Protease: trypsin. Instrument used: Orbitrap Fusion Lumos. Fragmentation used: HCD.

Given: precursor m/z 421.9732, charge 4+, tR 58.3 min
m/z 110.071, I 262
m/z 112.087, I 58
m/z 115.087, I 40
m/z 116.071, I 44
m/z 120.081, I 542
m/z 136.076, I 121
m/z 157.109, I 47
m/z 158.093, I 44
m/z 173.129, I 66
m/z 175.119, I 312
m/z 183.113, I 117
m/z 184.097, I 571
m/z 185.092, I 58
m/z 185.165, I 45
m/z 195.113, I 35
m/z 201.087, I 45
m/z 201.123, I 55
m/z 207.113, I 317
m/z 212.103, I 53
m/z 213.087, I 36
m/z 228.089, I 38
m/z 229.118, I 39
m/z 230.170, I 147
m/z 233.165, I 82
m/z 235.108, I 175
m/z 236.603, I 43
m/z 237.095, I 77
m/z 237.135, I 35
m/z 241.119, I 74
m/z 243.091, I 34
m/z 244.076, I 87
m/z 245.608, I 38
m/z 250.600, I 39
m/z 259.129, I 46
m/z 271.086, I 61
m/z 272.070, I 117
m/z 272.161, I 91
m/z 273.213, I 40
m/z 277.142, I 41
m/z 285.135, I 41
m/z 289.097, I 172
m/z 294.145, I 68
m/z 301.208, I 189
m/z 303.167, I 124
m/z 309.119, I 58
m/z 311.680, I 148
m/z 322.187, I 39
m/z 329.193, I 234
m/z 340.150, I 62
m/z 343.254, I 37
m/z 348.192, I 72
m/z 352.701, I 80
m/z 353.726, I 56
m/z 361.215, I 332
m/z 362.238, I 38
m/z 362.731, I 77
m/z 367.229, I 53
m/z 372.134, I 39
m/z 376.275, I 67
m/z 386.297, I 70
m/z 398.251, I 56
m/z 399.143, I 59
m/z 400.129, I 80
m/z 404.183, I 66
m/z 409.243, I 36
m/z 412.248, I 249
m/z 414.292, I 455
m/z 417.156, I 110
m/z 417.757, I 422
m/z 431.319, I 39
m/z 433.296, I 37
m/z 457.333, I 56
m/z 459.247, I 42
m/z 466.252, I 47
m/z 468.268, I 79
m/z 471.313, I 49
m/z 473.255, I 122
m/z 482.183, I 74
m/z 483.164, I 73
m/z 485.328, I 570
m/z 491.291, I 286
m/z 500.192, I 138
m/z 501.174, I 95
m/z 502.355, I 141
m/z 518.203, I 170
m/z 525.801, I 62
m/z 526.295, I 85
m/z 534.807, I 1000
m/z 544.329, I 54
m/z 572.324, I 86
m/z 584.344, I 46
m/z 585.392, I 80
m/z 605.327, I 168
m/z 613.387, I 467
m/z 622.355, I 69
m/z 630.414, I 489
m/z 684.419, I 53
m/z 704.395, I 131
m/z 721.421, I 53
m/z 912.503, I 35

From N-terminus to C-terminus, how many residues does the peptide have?
14 residues long.

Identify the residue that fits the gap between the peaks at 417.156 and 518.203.
Observed difference: 101.047. Matching residue: threonine (T). Residue mass: 101.048.

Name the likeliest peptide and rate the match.
QC[Carbamidomethyl]QTVSFIVHRPGR (99%)

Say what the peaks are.
110.071 immonium H, 112.087 immonium R-NH3, 120.081 immonium F, 157.109 y1-H2O, 158.093 y1-NH3, 173.129 int(TV-CO), 175.119 y1, 183.113 int(TV-H2O), 201.123 int(TV), 207.113 int(SF-CO), 235.108 int(SF), 237.135 int(VH), 271.086 b2-H2O, 272.070 b2-NH3, 289.097 b2, 303.167 y5-NH3 2+, 311.680 y5 2+, 329.193 y3, 348.192 int(SFI), 352.701 y6-NH3 2+, 361.215 y6 2+, 399.143 b3-H2O, 400.129 b3-NH3, 409.243 y7-NH3 2+, 417.156 b3, 417.757 y7 2+, 468.268 y4-NH3, 491.291 y8 2+, 500.192 b4-H2O, 501.174 b4-NH3, 518.203 b4, 525.801 y9-H2O 2+, 526.295 y9-NH3 2+, 534.807 y9 2+, 584.344 y10 2+, 605.327 y5-NH3, 622.355 y5, 704.395 y6-NH3, 721.421 y6

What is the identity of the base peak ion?
The ion y9 2+ accounts for m/z 534.807: the last 9 residues (SFIVHRPGR), charge 2+.

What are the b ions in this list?
b2, b3 and b4.

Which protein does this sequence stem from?
Ribulose bisphosphate carboxylase small subunit (cbbS, Q31NB2), residues 97 to 110.

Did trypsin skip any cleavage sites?
No site was missed.